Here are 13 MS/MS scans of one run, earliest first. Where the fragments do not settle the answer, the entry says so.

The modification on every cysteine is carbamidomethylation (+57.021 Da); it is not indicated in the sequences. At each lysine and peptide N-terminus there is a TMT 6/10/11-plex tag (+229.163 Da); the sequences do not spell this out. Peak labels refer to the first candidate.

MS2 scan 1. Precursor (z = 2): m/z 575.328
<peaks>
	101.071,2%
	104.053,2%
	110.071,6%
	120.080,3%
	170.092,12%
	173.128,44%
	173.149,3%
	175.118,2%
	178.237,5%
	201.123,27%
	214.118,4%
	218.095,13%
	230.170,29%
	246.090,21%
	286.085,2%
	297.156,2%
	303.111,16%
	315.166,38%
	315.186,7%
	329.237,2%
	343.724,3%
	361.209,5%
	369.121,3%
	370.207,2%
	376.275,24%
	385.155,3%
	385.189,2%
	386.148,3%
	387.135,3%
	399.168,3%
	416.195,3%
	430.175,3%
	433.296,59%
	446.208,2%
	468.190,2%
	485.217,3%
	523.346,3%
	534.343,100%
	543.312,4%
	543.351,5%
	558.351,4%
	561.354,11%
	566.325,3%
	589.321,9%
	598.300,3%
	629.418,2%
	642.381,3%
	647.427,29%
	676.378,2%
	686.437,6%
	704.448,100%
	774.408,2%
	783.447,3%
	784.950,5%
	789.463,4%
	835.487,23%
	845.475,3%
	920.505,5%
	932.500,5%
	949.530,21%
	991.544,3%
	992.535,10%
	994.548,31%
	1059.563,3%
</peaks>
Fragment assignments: none made
Best candidate: no confident match
Observed mass: 1148.641 Da

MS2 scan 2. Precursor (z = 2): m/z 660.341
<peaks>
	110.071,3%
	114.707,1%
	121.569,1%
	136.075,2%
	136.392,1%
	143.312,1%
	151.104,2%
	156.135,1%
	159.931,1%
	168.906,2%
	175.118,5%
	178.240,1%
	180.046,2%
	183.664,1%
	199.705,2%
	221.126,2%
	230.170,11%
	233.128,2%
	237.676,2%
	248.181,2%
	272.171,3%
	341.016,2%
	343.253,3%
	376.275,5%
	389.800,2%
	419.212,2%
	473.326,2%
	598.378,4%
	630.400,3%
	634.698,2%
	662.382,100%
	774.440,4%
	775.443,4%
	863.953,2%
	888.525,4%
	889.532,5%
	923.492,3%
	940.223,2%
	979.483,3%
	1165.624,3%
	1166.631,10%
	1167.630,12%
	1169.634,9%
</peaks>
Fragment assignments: none made
Best candidate: no peptide assigned
Observed mass: 1318.667 Da

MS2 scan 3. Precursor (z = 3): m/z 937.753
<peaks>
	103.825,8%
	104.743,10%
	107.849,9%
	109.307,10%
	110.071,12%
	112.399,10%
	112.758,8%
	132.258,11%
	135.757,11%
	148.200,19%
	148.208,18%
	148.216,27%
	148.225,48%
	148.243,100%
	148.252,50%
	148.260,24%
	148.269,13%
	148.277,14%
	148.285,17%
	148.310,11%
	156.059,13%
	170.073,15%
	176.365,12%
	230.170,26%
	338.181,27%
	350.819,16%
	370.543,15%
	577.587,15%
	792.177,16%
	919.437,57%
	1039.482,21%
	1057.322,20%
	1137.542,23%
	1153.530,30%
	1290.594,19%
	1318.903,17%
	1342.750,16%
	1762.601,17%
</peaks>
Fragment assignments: y2 338.18 | y8 1039.48 | y9 1153.53 | y10 1290.59 | b6 919.44 | b8 1137.54 | H immonium 110.07 | cleaved tag 230.17
Best candidate: VCTEAEFACHSHNECVALEYR
Confidence: 90%
Alternative assignments: -
Modified residues: only the fixed ones
Cleavages seen: 6 of 20
Taxon: Felis catus
Observed mass: 2810.237 Da

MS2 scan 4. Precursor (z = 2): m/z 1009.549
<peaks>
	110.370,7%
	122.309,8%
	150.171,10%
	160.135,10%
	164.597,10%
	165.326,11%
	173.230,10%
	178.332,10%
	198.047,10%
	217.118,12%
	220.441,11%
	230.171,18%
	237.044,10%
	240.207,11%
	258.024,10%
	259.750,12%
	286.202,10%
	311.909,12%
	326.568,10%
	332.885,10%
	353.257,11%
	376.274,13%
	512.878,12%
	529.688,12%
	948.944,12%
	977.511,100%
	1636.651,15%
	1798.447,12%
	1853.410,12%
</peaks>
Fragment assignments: none made
Best candidate: no confident match
Observed mass: 2017.083 Da

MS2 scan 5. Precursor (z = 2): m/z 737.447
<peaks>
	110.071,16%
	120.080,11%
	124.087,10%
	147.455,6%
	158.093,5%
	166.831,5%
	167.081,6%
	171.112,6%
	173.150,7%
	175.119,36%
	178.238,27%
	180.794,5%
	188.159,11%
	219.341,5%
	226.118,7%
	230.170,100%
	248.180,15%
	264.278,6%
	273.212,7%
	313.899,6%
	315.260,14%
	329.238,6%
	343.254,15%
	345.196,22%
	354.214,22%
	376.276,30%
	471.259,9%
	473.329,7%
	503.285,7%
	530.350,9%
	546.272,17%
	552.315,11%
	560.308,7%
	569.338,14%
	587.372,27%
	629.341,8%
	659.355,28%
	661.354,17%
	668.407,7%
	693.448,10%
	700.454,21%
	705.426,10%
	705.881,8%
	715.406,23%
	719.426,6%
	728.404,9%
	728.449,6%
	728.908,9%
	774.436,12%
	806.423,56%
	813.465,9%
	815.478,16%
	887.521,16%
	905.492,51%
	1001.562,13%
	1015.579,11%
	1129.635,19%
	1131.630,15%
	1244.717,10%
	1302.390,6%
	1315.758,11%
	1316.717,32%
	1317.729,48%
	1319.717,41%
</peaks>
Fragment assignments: y1 376.28 | y2 473.33 | y3 530.35 | y4 587.37 | y5 700.45 | y9 1131.63 | b1 343.25 | b2 503.29 | b3 560.31 | b4 661.35 | b5 774.44 | b6 887.52 | b8 1001.56 | a1 315.26 | parent-18^2 728.45 | cleaved tag 230.17
Best candidate: LCGTILGGPK
Confidence: 99%
Alternative assignments: -
Modified residues: only the fixed ones
Cleavages seen: 9 of 9
Taxon: Felis catus
Observed mass: 1472.879 Da

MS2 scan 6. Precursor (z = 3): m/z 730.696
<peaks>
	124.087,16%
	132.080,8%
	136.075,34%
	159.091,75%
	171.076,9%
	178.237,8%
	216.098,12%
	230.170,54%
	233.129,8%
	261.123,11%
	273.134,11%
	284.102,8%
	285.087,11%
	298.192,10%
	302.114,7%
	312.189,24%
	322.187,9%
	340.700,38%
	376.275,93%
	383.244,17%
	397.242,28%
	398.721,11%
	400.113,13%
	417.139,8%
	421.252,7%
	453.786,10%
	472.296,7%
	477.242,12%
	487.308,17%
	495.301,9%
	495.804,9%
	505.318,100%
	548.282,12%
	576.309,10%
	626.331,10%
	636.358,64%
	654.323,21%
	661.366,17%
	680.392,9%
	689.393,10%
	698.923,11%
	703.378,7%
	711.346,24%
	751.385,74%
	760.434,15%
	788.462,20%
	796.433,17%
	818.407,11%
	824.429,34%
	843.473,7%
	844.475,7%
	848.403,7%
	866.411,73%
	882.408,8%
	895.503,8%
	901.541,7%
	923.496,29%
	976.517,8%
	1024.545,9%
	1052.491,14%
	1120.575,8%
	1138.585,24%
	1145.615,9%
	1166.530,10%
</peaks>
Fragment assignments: y1 376.28 | y2 505.32 | y12^2 751.39 | y2-18 487.31 | y4-18 703.38 | cleaved tag 230.17
Best candidate: SNEEQVGACAPPSEEK
Confidence: 60%
Alternative assignments: something unlisted (prob. 40%)
Observed mass: 2189.066 Da

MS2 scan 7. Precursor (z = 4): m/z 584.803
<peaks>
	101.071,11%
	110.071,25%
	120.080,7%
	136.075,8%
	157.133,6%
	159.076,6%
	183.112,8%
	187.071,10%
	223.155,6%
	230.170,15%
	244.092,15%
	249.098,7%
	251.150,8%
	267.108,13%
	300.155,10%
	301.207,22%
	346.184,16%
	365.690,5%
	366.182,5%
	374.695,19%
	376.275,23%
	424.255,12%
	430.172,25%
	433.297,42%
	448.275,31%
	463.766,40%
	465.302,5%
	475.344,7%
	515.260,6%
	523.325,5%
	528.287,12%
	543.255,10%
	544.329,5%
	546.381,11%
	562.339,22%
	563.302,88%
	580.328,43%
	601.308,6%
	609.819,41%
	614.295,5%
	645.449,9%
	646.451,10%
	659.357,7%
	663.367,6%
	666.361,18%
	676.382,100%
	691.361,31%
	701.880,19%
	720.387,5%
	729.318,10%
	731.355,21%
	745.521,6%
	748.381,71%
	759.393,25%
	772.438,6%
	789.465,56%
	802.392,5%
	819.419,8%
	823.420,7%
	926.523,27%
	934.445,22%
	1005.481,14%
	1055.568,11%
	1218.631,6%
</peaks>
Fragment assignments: none made
Best candidate: none found
Observed mass: 2335.183 Da

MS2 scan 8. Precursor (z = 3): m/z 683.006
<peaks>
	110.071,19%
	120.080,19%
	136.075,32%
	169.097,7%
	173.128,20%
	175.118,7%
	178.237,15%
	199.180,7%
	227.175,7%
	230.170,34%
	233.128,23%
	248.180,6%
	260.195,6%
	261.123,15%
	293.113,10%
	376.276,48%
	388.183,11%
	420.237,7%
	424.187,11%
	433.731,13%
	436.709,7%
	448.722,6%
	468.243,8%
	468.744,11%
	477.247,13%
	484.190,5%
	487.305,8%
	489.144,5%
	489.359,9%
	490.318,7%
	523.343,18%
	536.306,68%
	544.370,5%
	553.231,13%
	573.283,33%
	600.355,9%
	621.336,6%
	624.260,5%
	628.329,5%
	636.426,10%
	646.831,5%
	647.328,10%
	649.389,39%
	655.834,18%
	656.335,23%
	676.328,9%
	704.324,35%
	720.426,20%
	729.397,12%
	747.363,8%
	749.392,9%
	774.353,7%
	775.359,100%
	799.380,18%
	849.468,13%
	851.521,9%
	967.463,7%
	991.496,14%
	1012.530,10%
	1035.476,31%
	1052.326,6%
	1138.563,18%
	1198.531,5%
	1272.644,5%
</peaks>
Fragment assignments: none made
Best candidate: no peptide assigned
Observed mass: 2045.996 Da

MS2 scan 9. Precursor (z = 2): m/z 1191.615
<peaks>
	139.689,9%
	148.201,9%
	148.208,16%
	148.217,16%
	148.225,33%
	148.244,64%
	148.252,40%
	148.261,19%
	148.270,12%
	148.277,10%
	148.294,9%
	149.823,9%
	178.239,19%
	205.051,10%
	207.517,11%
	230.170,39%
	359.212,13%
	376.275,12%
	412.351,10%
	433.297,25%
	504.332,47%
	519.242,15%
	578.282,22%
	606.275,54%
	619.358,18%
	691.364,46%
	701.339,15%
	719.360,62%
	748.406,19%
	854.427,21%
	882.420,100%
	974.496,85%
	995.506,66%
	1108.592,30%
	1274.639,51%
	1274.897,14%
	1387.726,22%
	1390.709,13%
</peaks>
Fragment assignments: y1 376.28 | y2 433.30 | y3 504.33 | y4 619.36 | y5 748.41 | y7 974.50 | y11 1274.64 | y12 1387.73 | b1 359.21 | b2 519.24 | b3 606.28 | b4 719.36 | b5 882.42 | b6 995.51 | b7 1108.59 | a3 578.28 | a4 691.36 | a5 854.43 | cleaved tag 230.17
Best candidate: ECSIYLIGGSVPEEDAGK
Confidence: 99%
Alternative assignments: -
Modified residues: only the fixed ones
Cleavages seen: 13 of 17
Taxon: Felis catus
Observed mass: 2381.215 Da

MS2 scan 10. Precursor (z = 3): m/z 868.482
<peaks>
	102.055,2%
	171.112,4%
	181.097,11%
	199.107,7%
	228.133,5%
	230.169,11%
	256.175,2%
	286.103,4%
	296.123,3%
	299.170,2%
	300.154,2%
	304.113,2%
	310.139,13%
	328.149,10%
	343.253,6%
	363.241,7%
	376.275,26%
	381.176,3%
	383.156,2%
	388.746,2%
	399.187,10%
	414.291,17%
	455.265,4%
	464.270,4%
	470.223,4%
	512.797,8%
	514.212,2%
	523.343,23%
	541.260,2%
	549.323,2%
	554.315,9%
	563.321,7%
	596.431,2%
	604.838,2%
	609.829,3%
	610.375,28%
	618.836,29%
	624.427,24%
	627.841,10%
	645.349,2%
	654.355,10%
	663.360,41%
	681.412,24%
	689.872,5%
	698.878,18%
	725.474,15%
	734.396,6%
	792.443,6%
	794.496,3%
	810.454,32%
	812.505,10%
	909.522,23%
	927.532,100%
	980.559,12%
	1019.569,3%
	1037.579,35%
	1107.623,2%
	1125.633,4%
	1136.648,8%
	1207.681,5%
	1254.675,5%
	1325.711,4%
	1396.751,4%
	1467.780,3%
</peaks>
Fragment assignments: y12 1254.68 | y12^2 627.84 | y13 1325.71 | y13^2 663.36 | y14 1396.75 | y14^2 698.88 | y12-18^2 618.84 | y13-18^2 654.36 | y14-18^2 689.87 | E immonium 102.06 | cleaved tag 230.17
Best candidate: DEPRGAAALPAATGSPGTRPRVAR
Confidence: 60%
Alternative assignments: something unlisted (prob. 40%)
Observed mass: 2602.424 Da

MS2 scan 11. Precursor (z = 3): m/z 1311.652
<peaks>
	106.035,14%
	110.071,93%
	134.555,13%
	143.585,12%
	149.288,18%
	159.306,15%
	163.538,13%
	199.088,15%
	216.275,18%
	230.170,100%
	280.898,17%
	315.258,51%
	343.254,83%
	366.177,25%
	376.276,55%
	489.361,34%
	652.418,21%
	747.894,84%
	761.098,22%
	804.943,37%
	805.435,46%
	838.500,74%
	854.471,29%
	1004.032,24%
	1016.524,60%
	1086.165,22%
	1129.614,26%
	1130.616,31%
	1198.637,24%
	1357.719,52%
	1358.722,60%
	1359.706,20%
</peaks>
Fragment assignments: y1 376.28 | y2 489.36 | y3 652.42 | y4 838.50 | y8 1198.64 | b1 343.25 | b7 1016.52 | b8 1129.61 | b10 1357.72 | b11^2 747.89 | a1 315.26 | int. IDH 366.18 | H immonium 110.07 | cleaved tag 230.17 | b8 isotope 1130.62 | b10 isotope 1358.72 | b10 2nd isotope 1359.71
Best candidate: LPSCSLEIIDHIVGNQPDQEMESASDWYLK
Confidence: 90%
Alternative assignments: -
Modified residues: only the fixed ones
Cleavages seen: 10 of 29
Taxon: Felis catus
Observed mass: 3931.934 Da

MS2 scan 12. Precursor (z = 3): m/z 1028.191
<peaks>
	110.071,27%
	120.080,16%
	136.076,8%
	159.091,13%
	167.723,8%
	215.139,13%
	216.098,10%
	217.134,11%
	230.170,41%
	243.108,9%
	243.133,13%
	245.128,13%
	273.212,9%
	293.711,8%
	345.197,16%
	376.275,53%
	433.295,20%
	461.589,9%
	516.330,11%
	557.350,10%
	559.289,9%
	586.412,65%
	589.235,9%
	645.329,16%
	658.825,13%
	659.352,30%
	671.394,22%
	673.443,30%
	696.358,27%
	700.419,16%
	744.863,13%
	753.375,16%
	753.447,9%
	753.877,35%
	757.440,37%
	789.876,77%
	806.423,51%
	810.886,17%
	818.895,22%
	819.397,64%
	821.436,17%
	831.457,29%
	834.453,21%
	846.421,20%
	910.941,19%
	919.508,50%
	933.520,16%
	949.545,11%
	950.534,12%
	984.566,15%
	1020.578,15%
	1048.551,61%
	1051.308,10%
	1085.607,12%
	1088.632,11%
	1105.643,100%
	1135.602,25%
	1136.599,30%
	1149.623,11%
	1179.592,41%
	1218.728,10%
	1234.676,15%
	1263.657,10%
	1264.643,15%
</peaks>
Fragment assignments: y1 376.28 | y2 433.30 | y6 821.44 | y9 1048.55 | y10 1149.62 | b1 345.20 | b3 557.35 | b4 671.39 | b5 834.45 | b6 933.52 | b8 1179.59 | b9^2 658.83 | b11^2 789.88 | b12^2 846.42 | b13^2 910.94 | y3-64 516.33 | y5-64 700.42 | y6-64 757.44 | y9-64 984.57 | y10-64 1085.61 | int. TGG 216.10 | H immonium 110.07 | F immonium 120.08 | Y immonium 136.08 | cleaved tag 230.17
Best candidate: DIVNYVMDHFDIEITGGLGPSM[Oxidation]GK
Confidence: 99%
Alternative assignments: -
Modified residues: oxidation on M22
Cleavages seen: 15 of 23
Taxon: Felis catus
Observed mass: 3081.551 Da
Apparently also in the isolation window: MVLSGNPDMTAEGPFAVDAGSGFLLVTR, 3+, precursor 1027.86. Ions: b6 831.46 | y9 949.55 | y10 1020.58 | y11 1135.60 | y12 1234.68

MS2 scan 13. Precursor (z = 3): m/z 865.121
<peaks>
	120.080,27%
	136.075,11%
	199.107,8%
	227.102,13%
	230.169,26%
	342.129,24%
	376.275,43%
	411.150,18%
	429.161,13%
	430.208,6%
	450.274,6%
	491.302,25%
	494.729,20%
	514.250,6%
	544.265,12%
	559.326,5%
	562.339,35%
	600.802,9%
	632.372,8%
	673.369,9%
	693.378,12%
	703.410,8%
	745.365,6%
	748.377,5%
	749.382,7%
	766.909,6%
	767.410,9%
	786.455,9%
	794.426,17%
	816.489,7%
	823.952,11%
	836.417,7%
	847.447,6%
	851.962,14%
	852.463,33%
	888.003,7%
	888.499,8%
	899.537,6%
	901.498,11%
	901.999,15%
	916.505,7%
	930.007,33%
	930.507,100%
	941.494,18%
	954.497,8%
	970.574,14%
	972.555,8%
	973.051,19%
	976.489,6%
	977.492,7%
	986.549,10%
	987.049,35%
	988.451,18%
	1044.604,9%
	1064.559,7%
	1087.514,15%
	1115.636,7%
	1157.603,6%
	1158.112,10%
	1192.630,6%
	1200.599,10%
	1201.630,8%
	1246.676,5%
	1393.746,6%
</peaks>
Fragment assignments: y6 632.37 | y7 703.41 | y8 816.49 | y10 1044.60 | y11 1115.64 | y12 1246.68 | y13 1393.75 | b5 745.37 | b7 988.45 | b8 1087.51 | b9 1200.60 | F immonium 120.08 | cleaved tag 230.17
Best candidate: QESGNNEVIFMALDLASLASVR
Confidence: 90%
Alternative assignments: -
Modified residues: only the fixed ones
Cleavages seen: 10 of 21
Taxon: Felis catus
Observed mass: 2592.341 Da
Apparently also in the isolation window: ESLLEEFREVALGVGIPEDSIFTMADK, 4+, precursor 864.21. Ions: y1 376.28 | y2 491.30 | b3 559.33 | y3 562.34 | y4 693.38 | y5 794.43 | b6 930.51 | y6 941.49

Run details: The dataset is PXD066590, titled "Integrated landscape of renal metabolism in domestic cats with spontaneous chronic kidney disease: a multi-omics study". The sample was taken from Felis catus. Recorded for this sample: material: kidney cortex. The proteins had been digested by trypsin. Acquired on Orbitrap Fusion Lumos.